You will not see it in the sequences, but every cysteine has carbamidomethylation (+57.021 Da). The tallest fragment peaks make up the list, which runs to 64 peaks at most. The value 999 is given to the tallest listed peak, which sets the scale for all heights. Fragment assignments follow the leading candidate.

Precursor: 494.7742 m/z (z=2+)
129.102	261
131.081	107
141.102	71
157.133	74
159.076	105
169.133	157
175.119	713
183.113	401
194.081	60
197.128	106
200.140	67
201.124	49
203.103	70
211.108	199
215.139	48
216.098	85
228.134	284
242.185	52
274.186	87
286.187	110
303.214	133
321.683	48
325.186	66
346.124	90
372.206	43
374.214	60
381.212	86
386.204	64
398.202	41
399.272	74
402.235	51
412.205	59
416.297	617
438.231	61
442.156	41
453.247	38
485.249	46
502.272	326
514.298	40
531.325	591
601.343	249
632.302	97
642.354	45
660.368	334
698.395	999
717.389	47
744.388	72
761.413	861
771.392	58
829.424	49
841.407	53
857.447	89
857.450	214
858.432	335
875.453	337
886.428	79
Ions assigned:
- y6, 761.413
- y1, 175.119
- y3, 416.297
- y4, 531.325
- y7, 875.453
- y7-17, 858.432
- y5, 660.368
- b2, 228.134
- b2-17, 211.108
- y2, 303.214
- y2-17, 286.187
- int TED, 346.124
- y7-18, 857.447
- y6^2+, 381.212
- int NT, 216.098
- y3-17, 399.272
- y6-17, 744.388
- a2, 200.140
- y7^2+, 438.231
- int IK, 242.185
- y5-18^2+, 321.683
- y5-18, 642.354
- y6-18^2+, 372.206
- y4-17, 514.298
Likeliest peptide: LNTEDIKR
Probability: 0.99
Next best: none
Elemental formula: C41H73N13O15; Mass error: -1.1 ppm; Matched intensity: 56%; Cleavages seen: 7 of 7; Observed mass: 987.534 Da; Order not shown by the fragments: none

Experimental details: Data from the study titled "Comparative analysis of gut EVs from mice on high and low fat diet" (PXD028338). Derived from Mus musculus. Sample details: material: small intestine-derived extracellular vesicles; treatment: high-fat diet; extract: ultracentrifugation and sucrose cushion EV pellet. The proteins had been digested by trypsin. Acquisition instrument: Q Exactive HF.